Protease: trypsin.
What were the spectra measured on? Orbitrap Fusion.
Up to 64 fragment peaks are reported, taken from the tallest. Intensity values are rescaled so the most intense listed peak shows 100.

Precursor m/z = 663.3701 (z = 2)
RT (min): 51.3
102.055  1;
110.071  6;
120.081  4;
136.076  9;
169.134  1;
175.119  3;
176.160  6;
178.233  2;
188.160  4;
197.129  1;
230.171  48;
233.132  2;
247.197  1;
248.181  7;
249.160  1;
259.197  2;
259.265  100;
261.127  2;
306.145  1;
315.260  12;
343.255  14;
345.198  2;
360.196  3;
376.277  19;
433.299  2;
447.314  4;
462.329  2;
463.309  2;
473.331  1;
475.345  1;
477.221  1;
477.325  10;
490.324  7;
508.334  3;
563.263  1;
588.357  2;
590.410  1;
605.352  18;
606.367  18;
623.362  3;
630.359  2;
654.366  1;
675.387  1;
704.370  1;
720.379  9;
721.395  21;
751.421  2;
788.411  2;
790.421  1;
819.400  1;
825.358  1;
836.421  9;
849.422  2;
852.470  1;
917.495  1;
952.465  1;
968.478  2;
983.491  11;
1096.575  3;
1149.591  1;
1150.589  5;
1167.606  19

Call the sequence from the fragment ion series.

Charge 2+ and m/z 663.3701 put the neutral mass of the precursor at 1324.726 Da.

y series from the C-terminal end, starting value H2O + H+ (19.018):
y1 376.277: +357.259 = K(+229.16)
y2 477.325: +101.048 = T
y3 606.367: +129.042 = E
y4 721.395: +115.028 = perhaps D
y5 836.421: +115.026 = D
y6 983.491: +147.070 = F
From: last y ion; to: whole peptide (MH+); difference: 342.24 = L/I with the terminal +229.16

b-ion ladder, read starting at the N-terminus, from a single proton (1.007):
b1 343.255: +342.248 = L/I with the terminal +229.16
b2 490.324: +147.069 = F
b3 605.352: +115.028 = D
b4 720.379: +115.027 = perhaps D
b5 849.422: +129.043 = E
End of the b ladder to MH+ - H2O: 458.30 = tentatively K(+229.16) + T, order unknown

These singly charged ions give only part of the sequence: [+229.1629]-LFD<115.027>ETK[+229.1629]. Read L as L or I.

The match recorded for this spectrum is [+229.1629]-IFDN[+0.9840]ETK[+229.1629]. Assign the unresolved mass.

115.027 Da is N[+0.9840], whose residues add up to 115.027.
Peptide mass: 1324.728 Da (calculated).

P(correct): 0.99
Fragment annotation: [(102.055, "E immonium"), (120.081, "F immonium"), (230.171, "tag ion"), (315.260, "a1+"), (343.255, "b1+"), (376.277, "y1+"), (462.329, "a2+"), (477.325, "y2+"), (490.324, "b2+"), (588.357, "y3-H2O+"), (605.352, "b3+"), (606.367, "y3+"), (654.366, "prec-H2O++"), (704.370, "y4-NH3+"), (720.379, "b4+"), (721.395, "y4+"), (819.400, "y5-NH3+"), (836.421, "y5+"), (849.422, "b5+"), (983.491, "y6+")]